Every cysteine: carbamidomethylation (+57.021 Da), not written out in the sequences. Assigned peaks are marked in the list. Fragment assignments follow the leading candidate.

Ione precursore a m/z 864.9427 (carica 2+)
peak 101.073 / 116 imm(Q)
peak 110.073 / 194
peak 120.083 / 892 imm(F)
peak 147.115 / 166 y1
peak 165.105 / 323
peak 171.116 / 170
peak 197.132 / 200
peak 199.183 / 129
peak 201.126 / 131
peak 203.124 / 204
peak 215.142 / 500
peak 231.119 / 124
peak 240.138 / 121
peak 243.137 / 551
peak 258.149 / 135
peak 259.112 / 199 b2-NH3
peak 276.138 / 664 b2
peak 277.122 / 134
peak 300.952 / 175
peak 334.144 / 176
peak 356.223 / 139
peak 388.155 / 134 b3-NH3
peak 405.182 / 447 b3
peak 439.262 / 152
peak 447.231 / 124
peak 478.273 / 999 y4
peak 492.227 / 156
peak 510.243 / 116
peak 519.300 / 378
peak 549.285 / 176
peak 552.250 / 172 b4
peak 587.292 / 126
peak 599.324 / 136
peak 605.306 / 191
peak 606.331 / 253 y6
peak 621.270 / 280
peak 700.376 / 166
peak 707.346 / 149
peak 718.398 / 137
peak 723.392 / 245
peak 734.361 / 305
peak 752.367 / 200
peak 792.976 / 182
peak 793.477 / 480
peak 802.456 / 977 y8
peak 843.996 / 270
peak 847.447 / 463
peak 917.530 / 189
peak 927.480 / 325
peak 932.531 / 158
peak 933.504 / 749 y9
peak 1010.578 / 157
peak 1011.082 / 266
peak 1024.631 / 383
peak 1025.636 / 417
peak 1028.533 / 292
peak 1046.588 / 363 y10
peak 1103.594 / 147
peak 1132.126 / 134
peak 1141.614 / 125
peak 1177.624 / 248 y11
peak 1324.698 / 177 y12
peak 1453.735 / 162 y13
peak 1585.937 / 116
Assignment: FQEFMIMPVGAPSFK
Match probability: 99%
Mods: none
Formula: C82H121N17O20S2
Theoretical neutral mass: 1727.8415 Da
Precursor error: +17.0 ppm
Precursor neutral mass: 1727.871 Da
Peptide ends: one end was not made by the enzyme
Residues the ladder does not order: F1-Q2, P8-V9, G10-A11, P12-F14

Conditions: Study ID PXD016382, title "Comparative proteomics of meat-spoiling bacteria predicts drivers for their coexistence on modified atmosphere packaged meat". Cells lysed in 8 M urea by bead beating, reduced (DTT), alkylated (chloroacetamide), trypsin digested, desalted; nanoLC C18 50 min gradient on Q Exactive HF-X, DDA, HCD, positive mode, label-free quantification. Recorded for this sample: material: bacterial cells; medium: meat simulation medium; time: exponential growth phase. Protein digestion was performed with trypsin. Instrument = Q Exactive HF-X; fragmentation = HCD.